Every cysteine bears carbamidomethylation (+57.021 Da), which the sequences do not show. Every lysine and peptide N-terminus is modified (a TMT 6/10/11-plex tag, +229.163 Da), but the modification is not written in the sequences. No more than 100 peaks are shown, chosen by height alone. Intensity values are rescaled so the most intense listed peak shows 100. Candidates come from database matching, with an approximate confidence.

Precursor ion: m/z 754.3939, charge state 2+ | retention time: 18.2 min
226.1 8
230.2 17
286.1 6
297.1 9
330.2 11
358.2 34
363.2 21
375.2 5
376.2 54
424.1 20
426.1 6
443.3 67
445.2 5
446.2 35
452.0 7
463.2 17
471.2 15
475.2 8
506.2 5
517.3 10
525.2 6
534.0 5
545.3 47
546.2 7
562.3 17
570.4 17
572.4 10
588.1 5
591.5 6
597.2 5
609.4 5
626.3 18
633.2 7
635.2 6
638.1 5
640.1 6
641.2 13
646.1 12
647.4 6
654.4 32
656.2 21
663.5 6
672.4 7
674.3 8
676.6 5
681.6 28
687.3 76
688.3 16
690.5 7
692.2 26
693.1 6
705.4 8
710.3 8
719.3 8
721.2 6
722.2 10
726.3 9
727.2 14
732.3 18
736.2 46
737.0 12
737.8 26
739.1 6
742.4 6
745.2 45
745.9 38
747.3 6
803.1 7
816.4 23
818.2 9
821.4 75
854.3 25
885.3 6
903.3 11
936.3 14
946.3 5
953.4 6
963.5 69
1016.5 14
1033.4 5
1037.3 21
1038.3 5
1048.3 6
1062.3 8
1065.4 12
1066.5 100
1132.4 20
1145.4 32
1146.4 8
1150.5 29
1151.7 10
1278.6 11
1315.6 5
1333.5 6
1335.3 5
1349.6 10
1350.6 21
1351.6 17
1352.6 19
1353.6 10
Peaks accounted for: 363.2 y3 +STR, 692.2 y6 +SLE, 821.4 y7 +E, 936.3 y8 +D, 1037.3 y9 +T, 1150.5 y10 +I, 358.2 b1 +Q, 471.2 b2 +I, 572.4 b3 +T, 687.3 b4 +D, 816.4 b5 +E, 903.3 b6 +S, 1016.5 b7 +L, 1145.4 b8 +E, 1333.5 b10 +ST, 674.3 y6-H2O, 885.3 b6-H2O, 1315.6 b10-H2O, 330.2 a1, 443.3 a2, 745.2 prec-H2O++, 688.3 b4 iso1, 693.1 y6 iso1, 1038.3 y9 iso1, 1146.4 b8 iso1
Potential peptides:
1. QITDESLESTR (0.99)
PTMs: only the fixed ones
Molecular formula: C59[13C]4H107N16[15N]O25
Theoretical neutral mass: 1506.7729 Da
Cleavages seen: 9 of 10
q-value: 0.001
Protein: Synaptosomal-associated protein 23 (SNAP23, O00161)
Location: 15-25
Taxon: Homo sapiens
Measured neutral mass: 1506.773 Da
Cleavage: one end was not made by the enzyme

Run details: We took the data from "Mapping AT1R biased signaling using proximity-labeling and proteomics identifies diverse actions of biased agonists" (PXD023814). organism=Homo sapiens. Doxycycline-induced AT1R-APEX cells, biotin-phenol/H2O2 labeling, TCA precipitation, streptavidin enrichment, LysC/trypsin on-bead digestion, SL-TMT labeling and pooling, Sep-Pak C18; Orbitrap Fusion / Fusion Lumos LC-MS/MS. The sample: material: cells (streptavidin-enriched proximity-labeled proteins); genotype: doxycycline-inducible AT1R-APEX overexpression; extract: biotin-streptavidin enrichment; method: TMT multiplexed labeling, Orbitrap. Protease for the digest: trypsin. Precursor fragmentation: CID. MS2 resolution: low (0.5 m/z tolerance).